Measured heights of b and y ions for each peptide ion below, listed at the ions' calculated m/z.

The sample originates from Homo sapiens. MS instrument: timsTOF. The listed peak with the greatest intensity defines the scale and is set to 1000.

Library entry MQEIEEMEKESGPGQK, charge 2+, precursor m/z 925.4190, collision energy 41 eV
(389.149 662) <b3>
(429.246 523) <y4>
(486.267 1000) <y5>
(502.233 531) <b4>
(631.276 331) <b5>
(702.342 338) <y7>
(760.318 300) <b6>
(830.437 977) <y8>
(891.359 377) <b7>
(1090.520 454) <y10>
(1219.562 646) <y11>
(1348.605 562) <y12>

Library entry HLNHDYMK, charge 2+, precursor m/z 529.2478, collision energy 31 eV
(251.150 831) <b2>
(365.193 723) <b3>
(441.217 464) <y3>
(556.244 652) <y4>
(617.279 366) <b5>
(693.302 357) <y5>
(780.342 768) <b6>
(807.345 1000) <y6>
(911.383 500) <b7>
(920.429 669) <y7>

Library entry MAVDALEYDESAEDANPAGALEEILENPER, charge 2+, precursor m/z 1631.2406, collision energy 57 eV
(401.214 1000) <y3>
(488.217 603) <b5>
(515.257 438) <y4>
(601.301 356) <b6>
(644.300 431) <y5>
(730.344 411) <b7>
(757.384 370) <y6>
(870.468 384) <y7>
(893.407 575) <b8>
(1008.434 712) <b9>
(1128.553 226) <y9>
(1539.616 356) <b14>

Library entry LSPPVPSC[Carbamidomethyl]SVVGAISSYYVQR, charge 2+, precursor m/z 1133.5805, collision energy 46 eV
(303.178 440) <y2>
(494.297 641) <b5>
(565.309 315) <y4>
(838.413 228) <b8>
(902.437 1000) <y7>
(1123.582 375) <b11>
(1143.579 190) <y10>
(1242.648 304) <y11>

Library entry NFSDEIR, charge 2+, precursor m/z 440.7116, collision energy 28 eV
(262.119 74) <b2>
(288.203 230) <y2>
(349.151 93) <b3>
(417.246 64) <y3>
(532.273 151) <y4>
(619.305 1000) <y5>
(766.373 107) <y6>

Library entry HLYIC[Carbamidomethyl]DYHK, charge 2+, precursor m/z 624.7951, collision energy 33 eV
(251.150 1000) <b2>
(284.172 919) <y2>
(414.214 312) <b3>
(447.235 634) <y3>
(527.298 554) <b4>
(687.328 786) <b5>
(722.293 929) <y5>
(802.355 411) <b6>
(965.419 768) <b7>
(998.440 598) <y7>
(1111.524 706) <y8>

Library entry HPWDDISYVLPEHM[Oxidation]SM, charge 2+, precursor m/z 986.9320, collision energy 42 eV
(235.119 1000) <b2>
(384.126 441) <y3>
(521.185 566) <y4>
(536.225 592) <b4>
(747.280 421) <y6>
(860.364 276) <y7>
(959.432 500) <y8>
(1113.500 224) <b9>
(1122.496 605) <y9>
(1226.584 520) <b10>

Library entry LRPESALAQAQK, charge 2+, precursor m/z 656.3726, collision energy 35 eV
(270.192 387) <b2>
(275.171 363) <y2>
(346.208 838) <y3>
(474.267 274) <y4>
(496.288 402) <b4>
(545.304 686) <y5>
(583.320 1000) <b5>
(654.357 931) <b6>
(658.388 304) <y6>
(729.425 348) <y7>
(767.441 407) <b7>
(816.457 167) <y8>
(838.478 853) <b8>
(966.537 319) <b9>
(1037.574 574) <b10>
(1042.553 510) <y10>
(1165.632 323) <b11>

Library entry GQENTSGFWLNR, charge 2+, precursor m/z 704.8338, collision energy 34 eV
(289.162 545) <y2>
(315.130 583) <b3>
(402.246 871) <y3>
(429.173 280) <b4>
(530.221 409) <b5>
(588.325 500) <y4>
(792.415 1000) <y6>
(879.447 333) <y7>
(980.495 583) <y8>
(1007.422 455) <b9>
(1094.538 409) <y9>

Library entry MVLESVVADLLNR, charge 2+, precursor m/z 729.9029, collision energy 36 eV
(231.116 386) <b2>
(344.200 441) <b3>
(473.243 599) <b4>
(515.330 339) <y4>
(560.275 708) <b5>
(630.357 567) <y5>
(659.343 354) <b6>
(701.394 331) <y6>
(758.412 827) <b7>
(800.462 622) <y7>
(829.449 630) <b8>
(899.531 960) <y8>
(986.563 740) <y9>
(1115.605 1000) <y10>
(1228.690 638) <y11>
(1327.758 378) <y12>

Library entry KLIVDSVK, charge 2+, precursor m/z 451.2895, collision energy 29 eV
(242.186 323) <b2>
(246.181 287) <y2>
(333.213 564) <y3>
(355.270 214) <b3>
(448.240 778) <y4>
(454.339 160) <b4>
(547.309 517) <y5>
(569.366 230) <b5>
(656.398 239) <b6>
(660.393 1000) <y6>
(755.466 183) <b7>
(773.477 531) <y7>

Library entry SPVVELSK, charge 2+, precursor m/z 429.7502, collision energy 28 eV
(234.145 220) <y2>
(284.160 164) <b3>
(347.229 542) <y3>
(476.271 497) <y4>
(512.271 95) <b5>
(575.340 762) <y5>
(625.356 207) <b6>
(674.408 1000) <y6>
(771.461 199) <y7>

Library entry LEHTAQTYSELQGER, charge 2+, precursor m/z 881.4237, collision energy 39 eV
(380.193 1000) <b3>
(481.241 394) <b4>
(552.278 620) <b5>
(680.336 993) <b6>
(781.384 458) <b7>
(818.400 451) <y7>
(944.447 408) <b8>
(981.464 726) <y8>
(1082.511 253) <y9>
(1160.522 599) <b10>
(1210.570 324) <y10>
(1382.655 366) <y12>
(1587.729 183) <b14>